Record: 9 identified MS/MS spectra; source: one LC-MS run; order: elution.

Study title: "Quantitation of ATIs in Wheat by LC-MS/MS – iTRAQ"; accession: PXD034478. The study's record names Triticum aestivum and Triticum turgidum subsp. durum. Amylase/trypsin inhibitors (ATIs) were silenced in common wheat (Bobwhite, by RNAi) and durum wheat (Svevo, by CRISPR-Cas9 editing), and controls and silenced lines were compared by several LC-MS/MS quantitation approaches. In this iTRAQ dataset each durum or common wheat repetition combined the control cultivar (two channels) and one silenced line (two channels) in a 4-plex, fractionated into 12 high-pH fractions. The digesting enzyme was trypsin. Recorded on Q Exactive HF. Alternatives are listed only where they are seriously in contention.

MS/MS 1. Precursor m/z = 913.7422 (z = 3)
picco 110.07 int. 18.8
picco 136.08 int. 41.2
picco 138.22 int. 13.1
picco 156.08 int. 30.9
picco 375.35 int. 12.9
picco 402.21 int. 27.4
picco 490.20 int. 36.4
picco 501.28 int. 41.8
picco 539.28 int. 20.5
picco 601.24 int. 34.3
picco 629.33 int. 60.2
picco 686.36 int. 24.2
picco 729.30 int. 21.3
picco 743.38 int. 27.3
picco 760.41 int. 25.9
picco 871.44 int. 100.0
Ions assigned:
* 156.08 = y1 +H
* 490.20 = y5
* 402.21 = b2 +(+144.10)-QE
* 501.28 = b3 +V
* 629.33 = b4 +Q
* 686.36 = b5 +G
* 743.38 = b6 +G
* 871.44 = b7 +Q
* 601.24 = y6-NH3
* 729.30 = y7-NH3
* 110.07 = Imm-H
* 136.08 = Imm-Y
Hits:
- (+144.10)-QEVQGGQYGSETGGSQQQQQGGGYH [0.90]
Matched intensity: 86%
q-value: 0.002
Peptide ends: one end was not made by the enzyme

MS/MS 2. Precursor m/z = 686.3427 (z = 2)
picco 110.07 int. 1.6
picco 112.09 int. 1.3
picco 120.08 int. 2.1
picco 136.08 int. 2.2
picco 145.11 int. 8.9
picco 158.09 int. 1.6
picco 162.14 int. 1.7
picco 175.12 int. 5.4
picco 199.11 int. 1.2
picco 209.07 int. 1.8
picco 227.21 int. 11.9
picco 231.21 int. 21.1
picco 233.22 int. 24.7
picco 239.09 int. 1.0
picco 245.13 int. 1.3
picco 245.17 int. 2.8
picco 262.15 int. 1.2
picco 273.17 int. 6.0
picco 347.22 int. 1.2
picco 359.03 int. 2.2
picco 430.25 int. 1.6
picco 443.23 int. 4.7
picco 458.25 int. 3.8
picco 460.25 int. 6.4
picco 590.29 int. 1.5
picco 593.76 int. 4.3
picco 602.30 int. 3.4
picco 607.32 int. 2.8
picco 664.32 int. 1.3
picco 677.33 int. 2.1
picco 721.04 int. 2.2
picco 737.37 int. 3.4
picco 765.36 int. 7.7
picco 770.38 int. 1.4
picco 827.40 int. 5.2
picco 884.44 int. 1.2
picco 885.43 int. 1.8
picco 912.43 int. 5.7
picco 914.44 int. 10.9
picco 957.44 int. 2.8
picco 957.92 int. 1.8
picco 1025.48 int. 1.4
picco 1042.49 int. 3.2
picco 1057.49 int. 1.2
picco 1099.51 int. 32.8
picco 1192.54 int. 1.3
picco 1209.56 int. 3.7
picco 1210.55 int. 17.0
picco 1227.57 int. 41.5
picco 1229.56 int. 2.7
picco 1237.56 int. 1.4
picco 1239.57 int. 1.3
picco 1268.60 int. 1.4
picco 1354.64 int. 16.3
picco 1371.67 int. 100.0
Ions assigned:
* 175.12 = y1 +R
* 262.15 = y2 +S
* 460.25 = y4 +PT
* 607.32 = y5 +F
* 770.38 = y6 +Y
* 827.40 = y7 +G
* 914.44 = y8 +S
* 1042.49 = y9 +Q
* 1099.51 = y10 +G
* 273.17 = b1 +(+144.10)-Q
* 458.25 = b3 +GQ
* 602.30 = b5 +SG
* 765.36 = b6 +Y
* 912.43 = b7 +F
* 158.09 = y1-NH3
* 245.13 = y2-NH3
* 443.23 = y4-NH3
* 590.29 = y5-NH3
* 245.17 = a1
* 430.25 = a3
* 737.37 = a6
* 884.44 = a7
* 677.33 = parent-H2O++
* 1371.67 = parent
* 112.09 = Imm-R-NH3
* 120.08 = Imm-F
* 136.08 = Imm-Y
* 145.11 = intact tag
Hits:
- (+144.10)-QGQSGYFPTSR [0.99]
Matched intensity: 57%
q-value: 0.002
Peptide ends: one end was not made by the enzyme

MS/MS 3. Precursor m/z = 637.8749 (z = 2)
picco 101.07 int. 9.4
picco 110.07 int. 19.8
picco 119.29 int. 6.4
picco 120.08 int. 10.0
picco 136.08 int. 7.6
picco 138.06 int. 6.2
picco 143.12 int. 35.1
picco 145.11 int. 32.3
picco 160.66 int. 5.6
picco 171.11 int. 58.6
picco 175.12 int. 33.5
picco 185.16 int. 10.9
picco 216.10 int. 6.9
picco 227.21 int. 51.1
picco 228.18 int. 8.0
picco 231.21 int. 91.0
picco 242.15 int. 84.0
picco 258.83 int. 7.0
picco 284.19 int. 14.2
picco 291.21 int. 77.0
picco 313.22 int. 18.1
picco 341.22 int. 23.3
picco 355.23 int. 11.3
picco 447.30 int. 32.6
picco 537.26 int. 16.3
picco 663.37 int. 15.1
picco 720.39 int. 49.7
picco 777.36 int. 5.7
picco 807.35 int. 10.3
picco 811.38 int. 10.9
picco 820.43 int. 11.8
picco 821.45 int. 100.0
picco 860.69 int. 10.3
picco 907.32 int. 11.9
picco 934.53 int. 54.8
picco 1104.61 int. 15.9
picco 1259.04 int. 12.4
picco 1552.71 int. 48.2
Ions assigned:
* 291.21 = y1 +K(+144.10)
* 447.30 = y3 +GV
* 663.37 = y5 +SE
* 720.39 = y6 +G
* 821.45 = y7 +T
* 934.53 = y8 +L
* 171.11 = b2 +AV
* 242.15 = b3 +A
* 341.22 = b4 +V
* 143.12 = a2
* 313.22 = a4
* 284.19 = int. AVL
* 145.11 = intact tag
Hits:
- AVAVLTGSEGVK(+144.10) [0.99]
Matched intensity: 58%
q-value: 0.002

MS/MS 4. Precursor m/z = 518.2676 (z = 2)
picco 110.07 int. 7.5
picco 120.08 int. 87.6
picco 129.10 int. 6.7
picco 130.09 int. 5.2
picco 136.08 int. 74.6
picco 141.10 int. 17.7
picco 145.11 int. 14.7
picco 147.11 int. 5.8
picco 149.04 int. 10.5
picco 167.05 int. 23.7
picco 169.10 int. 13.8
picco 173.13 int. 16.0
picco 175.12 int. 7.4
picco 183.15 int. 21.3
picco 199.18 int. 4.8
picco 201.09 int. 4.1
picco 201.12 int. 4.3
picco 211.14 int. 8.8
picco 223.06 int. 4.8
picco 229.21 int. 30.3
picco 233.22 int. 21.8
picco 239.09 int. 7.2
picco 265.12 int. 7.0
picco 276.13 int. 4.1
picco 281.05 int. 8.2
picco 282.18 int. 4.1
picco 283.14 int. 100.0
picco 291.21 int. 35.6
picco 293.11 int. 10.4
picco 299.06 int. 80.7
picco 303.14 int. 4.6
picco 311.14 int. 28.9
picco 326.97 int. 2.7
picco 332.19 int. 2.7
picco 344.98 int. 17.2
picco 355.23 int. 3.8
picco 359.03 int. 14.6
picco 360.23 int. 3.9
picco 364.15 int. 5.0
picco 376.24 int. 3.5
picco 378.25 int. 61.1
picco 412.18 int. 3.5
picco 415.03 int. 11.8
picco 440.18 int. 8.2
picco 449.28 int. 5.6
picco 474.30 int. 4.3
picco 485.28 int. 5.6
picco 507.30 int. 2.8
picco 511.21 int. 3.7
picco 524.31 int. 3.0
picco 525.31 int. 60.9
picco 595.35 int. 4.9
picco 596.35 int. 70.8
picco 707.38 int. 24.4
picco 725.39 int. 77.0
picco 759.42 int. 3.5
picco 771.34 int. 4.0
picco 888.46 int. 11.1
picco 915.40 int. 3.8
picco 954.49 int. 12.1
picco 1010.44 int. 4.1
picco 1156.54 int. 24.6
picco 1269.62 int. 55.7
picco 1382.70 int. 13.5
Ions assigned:
* 291.21 = y1 +K(+144.10)
* 378.25 = y2 +S
* 525.31 = y3 +F
* 596.35 = y4 +A
* 725.39 = y5 +E
* 888.46 = y6 +Y
* 311.14 = b2 +FY
* 440.18 = b3 +E
* 511.21 = b4 +A
* 360.23 = y2-H2O
* 507.30 = y3-H2O
* 707.38 = y5-H2O
* 283.14 = a2
* 412.18 = a3
* 201.09 = int. EA
* 265.12 = int. YE-CO
* 293.11 = int. YE
* 364.15 = int. YEA
* 120.08 = Imm-F
* 136.08 = Imm-Y
* 145.11 = intact tag
Hits:
- FYEAFSK(+144.10) [0.99]
Matched intensity: 57%
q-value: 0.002

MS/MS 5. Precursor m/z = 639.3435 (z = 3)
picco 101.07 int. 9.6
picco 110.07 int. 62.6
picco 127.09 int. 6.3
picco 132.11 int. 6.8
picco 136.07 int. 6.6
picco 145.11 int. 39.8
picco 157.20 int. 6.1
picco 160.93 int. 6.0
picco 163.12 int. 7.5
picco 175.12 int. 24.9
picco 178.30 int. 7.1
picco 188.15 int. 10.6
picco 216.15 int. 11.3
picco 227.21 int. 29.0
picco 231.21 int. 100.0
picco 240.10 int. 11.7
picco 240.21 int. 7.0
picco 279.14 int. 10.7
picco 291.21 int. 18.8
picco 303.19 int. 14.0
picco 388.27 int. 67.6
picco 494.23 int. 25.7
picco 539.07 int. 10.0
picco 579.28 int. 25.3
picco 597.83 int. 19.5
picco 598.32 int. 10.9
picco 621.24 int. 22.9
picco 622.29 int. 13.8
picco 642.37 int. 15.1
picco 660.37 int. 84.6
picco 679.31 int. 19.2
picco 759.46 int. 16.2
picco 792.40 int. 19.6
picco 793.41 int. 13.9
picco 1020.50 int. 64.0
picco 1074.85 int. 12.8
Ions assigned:
* 291.21 = y1 +K(+144.10)
* 388.27 = y2 +P
* 660.37 = y6
* 759.46 = y7 +V
* 216.15 = b1 +(+144.10)-A
* 494.23 = b3 +YN(+0.98)
* 622.29 = b4 +Q
* 679.31 = b5 +G
* 792.40 = b6 +L
* 1020.50 = b8 +ID
* 579.28 = b9++ +H
* 642.37 = y6-H2O
* 188.15 = a1
* 101.07 = Imm-Q
* 110.07 = Imm-H
* 136.07 = Imm-Y
* 145.11 = intact tag
Hits:
- (+144.10)-AYN(+0.98)QGLIDHVGGGTPK(+144.10) [0.95]
Matched intensity: 61%
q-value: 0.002

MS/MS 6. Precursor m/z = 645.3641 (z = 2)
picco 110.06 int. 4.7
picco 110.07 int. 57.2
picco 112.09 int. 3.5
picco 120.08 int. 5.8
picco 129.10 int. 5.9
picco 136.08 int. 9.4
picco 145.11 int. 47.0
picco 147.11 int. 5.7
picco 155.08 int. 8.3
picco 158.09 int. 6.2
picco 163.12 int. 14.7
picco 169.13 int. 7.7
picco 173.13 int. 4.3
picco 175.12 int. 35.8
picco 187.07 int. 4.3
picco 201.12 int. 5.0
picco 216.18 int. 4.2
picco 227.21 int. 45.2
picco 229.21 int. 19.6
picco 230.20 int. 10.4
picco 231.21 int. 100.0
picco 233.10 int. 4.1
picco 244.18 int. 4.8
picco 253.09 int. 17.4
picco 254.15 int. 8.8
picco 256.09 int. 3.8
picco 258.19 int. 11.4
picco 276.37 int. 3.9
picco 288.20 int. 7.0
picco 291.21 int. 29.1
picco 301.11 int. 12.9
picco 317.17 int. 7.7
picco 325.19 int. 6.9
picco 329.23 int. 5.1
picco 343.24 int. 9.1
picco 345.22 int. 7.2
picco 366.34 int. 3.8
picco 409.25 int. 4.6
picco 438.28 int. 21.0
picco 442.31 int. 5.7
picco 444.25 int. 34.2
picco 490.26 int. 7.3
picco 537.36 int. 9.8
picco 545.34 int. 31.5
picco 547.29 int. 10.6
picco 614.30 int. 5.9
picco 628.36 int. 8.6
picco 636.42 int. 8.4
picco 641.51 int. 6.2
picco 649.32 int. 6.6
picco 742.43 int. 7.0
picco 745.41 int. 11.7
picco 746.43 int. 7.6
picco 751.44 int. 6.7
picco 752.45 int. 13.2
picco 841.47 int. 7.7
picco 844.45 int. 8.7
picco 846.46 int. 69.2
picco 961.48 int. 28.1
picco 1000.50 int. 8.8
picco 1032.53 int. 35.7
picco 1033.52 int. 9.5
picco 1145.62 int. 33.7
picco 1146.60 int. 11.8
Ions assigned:
* 175.12 = y1 +R
* 288.20 = y2 +L
* 545.34 = y5 +VAS
* 846.46 = y8 +SVD
* 961.48 = y9 +N(+0.98)
* 1032.53 = y10 +A
* 258.19 = b1 +(+144.10)-L
* 329.23 = b2 +A
* 444.25 = b3 +N(+0.98)
* 844.45 = b7
* 158.09 = y1-NH3
* 230.20 = a1
* 112.09 = Imm-R-NH3
* 145.11 = intact tag
Hits:
- (+144.10)-LAN(+0.98)SVDVASLR [0.99]
Matched intensity: 34%
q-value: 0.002

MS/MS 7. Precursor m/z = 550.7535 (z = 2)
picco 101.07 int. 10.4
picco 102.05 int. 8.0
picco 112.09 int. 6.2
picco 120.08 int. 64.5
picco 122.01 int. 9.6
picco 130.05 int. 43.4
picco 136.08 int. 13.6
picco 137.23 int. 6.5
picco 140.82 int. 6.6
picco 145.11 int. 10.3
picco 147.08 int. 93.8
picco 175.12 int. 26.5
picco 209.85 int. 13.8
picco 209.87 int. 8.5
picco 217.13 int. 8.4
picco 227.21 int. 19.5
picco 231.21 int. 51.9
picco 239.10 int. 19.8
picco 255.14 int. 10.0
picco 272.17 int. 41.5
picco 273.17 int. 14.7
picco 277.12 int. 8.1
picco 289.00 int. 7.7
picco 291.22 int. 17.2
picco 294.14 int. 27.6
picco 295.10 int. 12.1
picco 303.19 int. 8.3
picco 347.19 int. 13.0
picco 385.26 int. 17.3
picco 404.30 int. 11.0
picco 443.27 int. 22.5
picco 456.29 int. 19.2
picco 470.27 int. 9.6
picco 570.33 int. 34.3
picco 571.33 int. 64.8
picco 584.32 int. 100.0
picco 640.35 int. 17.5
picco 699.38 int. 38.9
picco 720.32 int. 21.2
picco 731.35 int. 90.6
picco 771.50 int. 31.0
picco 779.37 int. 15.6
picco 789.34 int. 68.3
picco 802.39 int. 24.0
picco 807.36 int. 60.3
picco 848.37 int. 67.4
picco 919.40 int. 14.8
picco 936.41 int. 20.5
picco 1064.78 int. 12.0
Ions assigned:
* 147.08 = y1 +Q
* 294.14 = y2 +F
* 273.17 = b1 +(+144.10)-Q
* 443.27 = b3 +LG
* 571.33 = b4 +Q
* 720.32 = b5 +C(+45.99)
* 807.36 = b6 +S
* 130.05 = y1-NH3
* 277.12 = y2-NH3
* 789.34 = b6-H2O
* 936.41 = b7-H2O
* 101.07 = Imm-Q
* 120.08 = Imm-F
* 145.11 = intact tag
Hits:
- (+144.10)-QLGQC(+45.99)SFQ [0.99]
Matched intensity: 40%
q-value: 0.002
Peptide ends: one end was not made by the enzyme

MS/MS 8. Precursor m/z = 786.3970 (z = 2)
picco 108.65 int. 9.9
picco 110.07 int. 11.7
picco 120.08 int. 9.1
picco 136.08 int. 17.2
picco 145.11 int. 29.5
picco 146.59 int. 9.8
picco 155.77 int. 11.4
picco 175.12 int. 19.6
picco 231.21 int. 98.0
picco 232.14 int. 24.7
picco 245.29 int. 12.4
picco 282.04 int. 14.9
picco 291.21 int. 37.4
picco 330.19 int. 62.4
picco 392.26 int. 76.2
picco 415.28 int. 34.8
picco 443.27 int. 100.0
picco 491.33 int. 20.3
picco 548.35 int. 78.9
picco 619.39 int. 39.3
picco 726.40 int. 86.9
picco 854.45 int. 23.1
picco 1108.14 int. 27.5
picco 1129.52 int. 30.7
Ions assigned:
* 291.21 = y1 +K(+144.10)
* 392.26 = y2 +T
* 491.33 = y3 +V
* 548.35 = y4 +G
* 619.39 = y5 +A
* 330.19 = b2 +(+144.10)-AN
* 443.27 = b3 +I
* 415.28 = a3
* 145.11 = intact tag
Hits:
- (+144.10)-ANIPC(+45.99)LC(+45.99)AGVTK(+144.10) via the M+2 peak [0.99]
Matched intensity: 54%
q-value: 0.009

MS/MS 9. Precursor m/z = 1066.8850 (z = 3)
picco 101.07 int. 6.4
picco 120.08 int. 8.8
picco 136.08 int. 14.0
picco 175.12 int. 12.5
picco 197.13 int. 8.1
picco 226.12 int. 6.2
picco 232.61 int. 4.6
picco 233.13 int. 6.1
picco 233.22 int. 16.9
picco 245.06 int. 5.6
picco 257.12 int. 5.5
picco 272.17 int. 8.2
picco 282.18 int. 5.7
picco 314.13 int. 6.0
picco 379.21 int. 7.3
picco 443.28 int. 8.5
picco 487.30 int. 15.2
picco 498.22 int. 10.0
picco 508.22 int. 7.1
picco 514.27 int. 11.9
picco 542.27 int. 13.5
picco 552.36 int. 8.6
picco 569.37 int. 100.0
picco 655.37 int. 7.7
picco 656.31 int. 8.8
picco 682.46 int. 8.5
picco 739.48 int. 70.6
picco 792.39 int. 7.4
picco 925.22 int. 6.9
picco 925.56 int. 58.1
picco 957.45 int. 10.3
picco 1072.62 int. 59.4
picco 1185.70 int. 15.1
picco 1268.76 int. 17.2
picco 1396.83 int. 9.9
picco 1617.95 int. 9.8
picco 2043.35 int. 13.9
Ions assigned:
* 175.12 = y1 +R
* 569.37 = y5
* 682.46 = y6 +I
* 739.48 = y7 +G
* 925.56 = y8 +W
* 1072.62 = y9 +F
* 1185.70 = y10 +I
* 379.21 = b2 +(+144.10)-SF
* 542.27 = b3 +Y
* 514.27 = a3
* 257.12 = int. QQ
* 101.07 = Imm-Q
* 120.08 = Imm-F
* 136.08 = Imm-Y
Hits:
- (+144.10)-SFYPSETTPSQQLQQM(+15.99)IFWGIPALLR [0.90]
Matched intensity: 65%
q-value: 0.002
Peptide ends: one end was not made by the enzyme